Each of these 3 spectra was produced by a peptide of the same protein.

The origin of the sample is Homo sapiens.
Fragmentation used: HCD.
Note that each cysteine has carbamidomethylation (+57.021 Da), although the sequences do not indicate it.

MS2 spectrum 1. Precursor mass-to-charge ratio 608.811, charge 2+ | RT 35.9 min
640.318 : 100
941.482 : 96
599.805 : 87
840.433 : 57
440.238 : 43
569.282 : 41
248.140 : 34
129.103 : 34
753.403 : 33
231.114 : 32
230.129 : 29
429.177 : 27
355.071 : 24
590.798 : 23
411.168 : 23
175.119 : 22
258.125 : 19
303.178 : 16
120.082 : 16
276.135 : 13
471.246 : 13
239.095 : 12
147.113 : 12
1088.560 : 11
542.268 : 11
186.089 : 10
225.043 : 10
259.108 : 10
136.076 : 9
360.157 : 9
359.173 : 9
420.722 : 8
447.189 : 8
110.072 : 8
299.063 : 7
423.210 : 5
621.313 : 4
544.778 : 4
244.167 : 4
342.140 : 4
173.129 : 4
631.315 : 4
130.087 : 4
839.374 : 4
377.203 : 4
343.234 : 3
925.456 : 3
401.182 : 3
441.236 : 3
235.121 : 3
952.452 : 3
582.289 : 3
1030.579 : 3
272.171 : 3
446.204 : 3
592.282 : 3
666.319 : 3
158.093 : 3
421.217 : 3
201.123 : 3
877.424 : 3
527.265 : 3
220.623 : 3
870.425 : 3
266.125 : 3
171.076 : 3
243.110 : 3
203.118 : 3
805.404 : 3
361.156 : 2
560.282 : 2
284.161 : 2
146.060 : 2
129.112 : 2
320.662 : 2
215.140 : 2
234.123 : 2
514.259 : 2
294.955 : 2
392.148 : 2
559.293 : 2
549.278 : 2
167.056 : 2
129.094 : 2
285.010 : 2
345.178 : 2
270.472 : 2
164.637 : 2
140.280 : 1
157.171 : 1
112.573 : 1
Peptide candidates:
* QFTSLAEHQR (99%)
Labelled peaks: H immonium (110.072), F immonium (120.082), R immonium (129.112), y1-NH3+ (158.093), int SL-CO (173.129), y1+ (175.119), int SL (201.123), a2+ (248.140), b2-H2O+ (258.125), b2-NH3+ (259.108), int HQ (266.125), b2+ (276.135), y2+ (303.178), y5++ (320.662), b3-H2O+ (359.173), b3-NH3+ (360.157), y6++ (377.203), y7++ (420.722), y3-NH3+ (423.210), y3+ (440.238), b4-H2O+ (446.204), b4-NH3+ (447.189), y8++ (471.246), y9++ (544.778), b5-H2O+ (559.293), y4+ (569.282), precursor-H2O++ (599.805), b6-NH3+ (631.315), y5+ (640.318), y6+ (753.403), y7+ (840.433), y8+ (941.482), y9+ (1088.560)

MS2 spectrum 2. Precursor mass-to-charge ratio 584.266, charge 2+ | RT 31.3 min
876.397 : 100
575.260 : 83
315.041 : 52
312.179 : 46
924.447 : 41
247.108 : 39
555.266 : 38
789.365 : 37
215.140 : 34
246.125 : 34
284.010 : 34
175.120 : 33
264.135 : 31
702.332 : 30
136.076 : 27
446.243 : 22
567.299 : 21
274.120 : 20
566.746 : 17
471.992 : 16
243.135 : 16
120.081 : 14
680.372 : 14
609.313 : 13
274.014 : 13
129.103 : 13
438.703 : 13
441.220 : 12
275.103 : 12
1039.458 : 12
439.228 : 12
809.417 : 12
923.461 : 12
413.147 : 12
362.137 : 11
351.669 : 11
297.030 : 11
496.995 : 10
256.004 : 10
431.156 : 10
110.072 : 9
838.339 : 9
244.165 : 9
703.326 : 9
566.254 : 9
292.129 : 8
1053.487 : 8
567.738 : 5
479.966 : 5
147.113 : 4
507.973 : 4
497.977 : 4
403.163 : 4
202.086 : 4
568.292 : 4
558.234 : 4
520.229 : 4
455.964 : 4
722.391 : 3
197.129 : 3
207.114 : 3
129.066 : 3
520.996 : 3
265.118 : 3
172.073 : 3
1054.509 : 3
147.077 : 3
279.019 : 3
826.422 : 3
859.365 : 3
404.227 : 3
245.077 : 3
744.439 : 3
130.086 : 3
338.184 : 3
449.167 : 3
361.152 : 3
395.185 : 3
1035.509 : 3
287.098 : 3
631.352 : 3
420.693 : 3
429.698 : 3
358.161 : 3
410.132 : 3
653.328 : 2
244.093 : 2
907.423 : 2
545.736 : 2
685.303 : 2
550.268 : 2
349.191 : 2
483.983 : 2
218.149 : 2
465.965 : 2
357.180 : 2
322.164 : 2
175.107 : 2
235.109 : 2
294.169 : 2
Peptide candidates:
* QYSSFNEHR (99%)
Labelled peaks: H immonium (110.072), F immonium (120.081), Y immonium (136.076), y1+ (175.120), int SF-CO (207.114), int SF (235.109), int NE (244.093), a2+ (264.135), b2-H2O+ (274.120), b2-NH3+ (275.103), b2+ (292.129), y2-H2O+ (294.169), y2+ (312.179), y5++ (351.669), b3-H2O+ (361.152), b3-NH3+ (362.137), y6++ (395.185), y7-H2O++ (429.698), y7++ (438.703), y3+ (441.220), b4-NH3+ (449.167), y8++ (520.229), y4+ (555.266), precursor-H2O++ (575.260), y5-NH3+ (685.303), y5+ (702.332), y6+ (789.365), b7-H2O+ (838.339), y7-NH3+ (859.365), y7+ (876.397), y8+ (1039.458)

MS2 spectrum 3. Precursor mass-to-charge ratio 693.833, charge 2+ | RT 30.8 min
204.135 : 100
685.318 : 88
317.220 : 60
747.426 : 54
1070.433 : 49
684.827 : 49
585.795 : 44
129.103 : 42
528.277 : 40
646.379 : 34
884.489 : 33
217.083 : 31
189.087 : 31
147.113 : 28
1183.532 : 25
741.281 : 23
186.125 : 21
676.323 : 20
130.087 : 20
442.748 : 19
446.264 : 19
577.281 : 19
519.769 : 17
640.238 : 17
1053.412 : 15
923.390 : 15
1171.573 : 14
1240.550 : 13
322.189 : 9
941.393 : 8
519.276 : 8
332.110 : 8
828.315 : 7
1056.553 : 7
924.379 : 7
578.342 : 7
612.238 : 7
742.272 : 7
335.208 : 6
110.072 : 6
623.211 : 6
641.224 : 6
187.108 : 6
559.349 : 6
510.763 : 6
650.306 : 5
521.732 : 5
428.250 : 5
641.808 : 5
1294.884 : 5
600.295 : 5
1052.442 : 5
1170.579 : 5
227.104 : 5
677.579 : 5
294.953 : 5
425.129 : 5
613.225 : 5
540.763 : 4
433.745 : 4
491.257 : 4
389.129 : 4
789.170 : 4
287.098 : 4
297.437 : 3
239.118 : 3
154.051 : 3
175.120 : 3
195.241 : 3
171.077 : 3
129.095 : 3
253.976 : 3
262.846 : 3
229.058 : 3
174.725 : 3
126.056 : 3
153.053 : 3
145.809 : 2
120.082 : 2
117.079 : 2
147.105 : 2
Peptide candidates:
* SEDGNHTSLELGK (99%)
Labelled peaks: H immonium (110.072), y1-H2O+ (129.103), y1-NH3+ (130.087), y1+ (147.113), y2-H2O+ (186.125), y2-NH3+ (187.108), a2+ (189.087), y2+ (204.135), b2+ (217.083), int DGN (287.098), y3+ (317.220), b3+ (332.110), b4+ (389.129), y4-H2O+ (428.250), y8-H2O++ (433.745), y8++ (442.748), y4+ (446.264), y9-NH3++ (491.257), y10-H2O++ (519.276), y10-NH3++ (519.769), y10++ (528.277), y5+ (559.349), y11-NH3++ (577.281), y11++ (585.795), a6+ (612.238), b6-NH3+ (623.211), b6+ (640.238), y12-NH3++ (641.808), y6+ (646.379), y12++ (650.306), precursor-H2O++ (684.827), precursor-NH3++ (685.318), b7+ (741.281), y7+ (747.426), b8+ (828.315), y8+ (884.489), b9-H2O+ (923.390), b9-NH3+ (924.379), b9+ (941.393), b10-H2O+ (1052.442), b10-NH3+ (1053.412), b10+ (1070.433), y11+ (1170.579), b11+ (1183.532), b12+ (1240.550)

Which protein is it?
Zinc finger protein 354C (ZNF354C, Q86Y25).

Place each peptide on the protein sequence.
SEDGNHTSLELGK (155-167), QFTSLAEHQR (367-376), QYSSFNEHR (423-431).

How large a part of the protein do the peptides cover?
The peptides cover 32 of the 554 residues, i.e. 6%.